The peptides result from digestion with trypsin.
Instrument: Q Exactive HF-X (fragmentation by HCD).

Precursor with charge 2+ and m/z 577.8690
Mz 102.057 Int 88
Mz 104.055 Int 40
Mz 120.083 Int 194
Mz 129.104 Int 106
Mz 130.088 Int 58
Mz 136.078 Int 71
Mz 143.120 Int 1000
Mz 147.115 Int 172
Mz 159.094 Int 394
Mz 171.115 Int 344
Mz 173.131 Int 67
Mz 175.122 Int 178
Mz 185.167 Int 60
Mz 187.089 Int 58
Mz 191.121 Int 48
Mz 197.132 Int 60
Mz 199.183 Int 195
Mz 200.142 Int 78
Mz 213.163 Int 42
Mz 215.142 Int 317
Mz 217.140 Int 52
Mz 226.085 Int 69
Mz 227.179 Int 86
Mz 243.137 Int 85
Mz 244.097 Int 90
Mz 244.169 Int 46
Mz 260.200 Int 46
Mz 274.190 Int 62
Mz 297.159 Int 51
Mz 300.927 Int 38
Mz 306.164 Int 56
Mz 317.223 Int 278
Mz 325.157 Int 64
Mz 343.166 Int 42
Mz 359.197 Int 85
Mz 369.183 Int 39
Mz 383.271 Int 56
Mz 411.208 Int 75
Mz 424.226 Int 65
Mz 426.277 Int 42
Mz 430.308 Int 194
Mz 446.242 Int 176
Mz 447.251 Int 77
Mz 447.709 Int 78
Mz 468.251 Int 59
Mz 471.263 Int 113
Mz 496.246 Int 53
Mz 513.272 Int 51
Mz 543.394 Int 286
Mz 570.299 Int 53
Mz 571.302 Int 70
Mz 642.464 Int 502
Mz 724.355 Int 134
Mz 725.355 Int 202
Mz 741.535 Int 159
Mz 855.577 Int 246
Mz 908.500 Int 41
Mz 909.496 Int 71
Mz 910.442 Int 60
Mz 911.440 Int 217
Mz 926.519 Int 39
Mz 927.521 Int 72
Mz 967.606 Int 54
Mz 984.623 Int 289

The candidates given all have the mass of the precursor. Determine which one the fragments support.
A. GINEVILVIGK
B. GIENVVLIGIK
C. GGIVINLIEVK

B

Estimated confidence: confident
Explained peaks:
  147.12 y1
  260.20 y2
  317.22 y3
  430.31 y4
  543.39 y5
  642.46 y6
  741.54 y7
  855.58 y8
  984.62 y9
  171.12 b2
  513.27 b5
  129.10 y1-18
  130.09 y1-17
  496.25 b5-17
  143.12 a2
  185.17 int VL-28
  199.18 int LI-28
  213.16 int VL
  215.14 int IE-28
  226.09 int EN-18
  227.18 int LI
  243.14 int IE
  244.10 int EN
  325.16 int ENV-18
  343.17 int ENV
  383.27 int VLIG
  426.28 int NVVL
  102.06 immonium E